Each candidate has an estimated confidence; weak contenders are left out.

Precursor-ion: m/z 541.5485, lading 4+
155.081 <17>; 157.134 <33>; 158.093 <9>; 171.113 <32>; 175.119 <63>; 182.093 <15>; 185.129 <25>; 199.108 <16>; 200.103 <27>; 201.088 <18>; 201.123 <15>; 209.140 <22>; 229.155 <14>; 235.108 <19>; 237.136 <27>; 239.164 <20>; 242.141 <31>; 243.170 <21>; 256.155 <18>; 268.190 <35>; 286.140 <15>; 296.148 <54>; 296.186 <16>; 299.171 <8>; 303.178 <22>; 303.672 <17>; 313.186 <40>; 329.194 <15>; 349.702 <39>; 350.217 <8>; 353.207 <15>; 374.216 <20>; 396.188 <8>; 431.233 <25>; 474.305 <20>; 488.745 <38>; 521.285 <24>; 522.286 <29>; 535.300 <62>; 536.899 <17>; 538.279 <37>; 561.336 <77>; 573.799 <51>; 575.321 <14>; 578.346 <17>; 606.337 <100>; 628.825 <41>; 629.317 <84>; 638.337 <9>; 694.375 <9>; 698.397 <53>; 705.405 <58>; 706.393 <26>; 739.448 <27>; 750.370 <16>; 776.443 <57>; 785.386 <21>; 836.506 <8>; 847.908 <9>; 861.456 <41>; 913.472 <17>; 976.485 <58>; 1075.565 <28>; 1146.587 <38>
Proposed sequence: HVLQGAVALQAVDYHSSLVR (confidence 99%)
Calculated mass: 2162.1596 Da; Mass error: +2.4 ppm; Explained intensity: 68%; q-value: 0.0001; Measured neutral mass: 2162.165 Da; Residues whose order the peaks leave open: H1-V2, Q4-G5, L9-Q10, S17-V19
Peak annotations:
internal-AL-CO	157.13
y1-NH3	158.09
internal-AV	171.11
y1	175.12
internal-AL	185.13
internal-QA	200.10
internal-SL	201.12
a2	209.14
b2	237.14
internal-AVD	286.14
internal-LQG	299.17
b6^2	303.67
internal-ALQ	313.19
y6^2	349.70
b3	350.22
b7^2	353.21
y7^2	431.23
y4	474.31
y8^2	488.75
b5	535.30
y9^2	538.28
y5	561.34
y10^2	573.80
a6	578.35
b6	606.34
y11-H2O^2	628.83
y11-NH3^2	629.32
y12^2	694.38
y6	698.40
b7	705.41
b8	776.44
y7	861.46
y8	976.49
y10	1146.59

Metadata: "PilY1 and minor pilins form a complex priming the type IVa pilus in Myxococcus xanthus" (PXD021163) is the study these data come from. Sample species: Myxococcus xanthus DK 1622. Sample details: strain: DK1622 derivative. Proteolysis was carried out with trypsin. The instrument in this experiment was Q Exactive.